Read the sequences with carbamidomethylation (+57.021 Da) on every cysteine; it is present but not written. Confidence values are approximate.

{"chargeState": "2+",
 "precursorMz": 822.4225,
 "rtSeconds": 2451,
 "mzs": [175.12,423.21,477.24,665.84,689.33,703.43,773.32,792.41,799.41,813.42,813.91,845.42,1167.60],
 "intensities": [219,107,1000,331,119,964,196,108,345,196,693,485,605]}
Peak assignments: 175.12 [y1], 423.21 [y7^2+], 477.24 [y4], 665.84 [y11^2+], 689.33 [y6], 799.41 [b7], 813.42 [prec-H2O^2+], 813.91 [prec-NH3^2+], 845.42 [y7], 1167.60 [b10]
Leading candidate: LAEKIEDRPDNSTR (uncertain, 45%); alternatively IAEKIEDRPDNSTR (uncertain, 45%)
These differ only by I and L, which have the same mass.
Observed mass: 1642.830 Da

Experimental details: Taxonomy: Pseudomonas putida KT2440. Conditions of this sample: strain: PaW85 (KT2440 isogenic); material: whole cells; genotype: rluA deletion; medium: M9 glucose + casamino acids; time: mid-log phase. Proteins were cut into peptides with trypsin. MS used: LTQ Orbitrap XL.